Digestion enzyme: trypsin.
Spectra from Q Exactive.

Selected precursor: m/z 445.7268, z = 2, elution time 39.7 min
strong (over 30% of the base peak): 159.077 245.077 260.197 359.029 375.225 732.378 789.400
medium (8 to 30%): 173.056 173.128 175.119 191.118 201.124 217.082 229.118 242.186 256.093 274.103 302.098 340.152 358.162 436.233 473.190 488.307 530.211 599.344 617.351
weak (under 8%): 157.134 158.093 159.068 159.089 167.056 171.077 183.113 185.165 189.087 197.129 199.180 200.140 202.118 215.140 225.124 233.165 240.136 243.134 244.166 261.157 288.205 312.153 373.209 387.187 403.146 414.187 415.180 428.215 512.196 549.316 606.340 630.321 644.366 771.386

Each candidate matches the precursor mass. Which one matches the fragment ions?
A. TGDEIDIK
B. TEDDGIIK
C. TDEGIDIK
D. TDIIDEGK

A, peptide TGDEIDIK. b and y ion matches: 9 for A, 2 for B, 6 for C and 2 for D.

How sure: 0.99
Assigned peaks:
y2 +IK: 260.197
y3 +D: 375.225
y4 +I: 488.307
y5 +E: 617.351
y6 +D: 732.378
y7 +G: 789.400
b2 +TG: 159.077
b3 +D: 274.103
b4 +E: 403.146
y2-H2O: 242.186
y5-H2O: 599.344
y7-H2O: 771.386
b3-H2O: 256.093
int(GD): 173.056
int(ID-CO): 201.124
int(EI-CO): 215.140
int(DE-CO): 217.082
int(EI-H2O): 225.124
int(ID): 229.118
int(EI): 243.134
int(DE): 245.077
int(GDE): 302.098
int(DEI-H2O): 340.152
int(DEI): 358.162
int(GDEI): 415.180
int(DEID): 473.190